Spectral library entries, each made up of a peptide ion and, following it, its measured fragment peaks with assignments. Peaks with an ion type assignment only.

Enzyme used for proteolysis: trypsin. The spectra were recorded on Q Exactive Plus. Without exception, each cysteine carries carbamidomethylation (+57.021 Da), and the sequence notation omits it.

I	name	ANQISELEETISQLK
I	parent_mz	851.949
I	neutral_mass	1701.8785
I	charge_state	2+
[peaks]
314.145 <100> b3
1276.653 <93> y11
686.382 <79> y12-H2O(2+)
475.290 <40> y4
947.507 <37> y8
1060.595 <37> y9
1189.637 <26> y10
818.455 <24> y7
1389.740 <23> y12
689.417 <18> y6
427.229 <11> b4
129.102 <11> y1-H2O
186.089 <10> b2
625.290 <9> b6-H2O
588.372 <9> y5
1043.550 <8> y9-NH3
147.112 <8> y1
130.086 <8> y1-NH3
260.196 <7> y2
750.397 <7> y13-H2O(2+)
410.205 <6> b4-NH3
297.119 <6> b3-NH3
243.109 <5> int(NQ)
$$$$
P(correct): 99%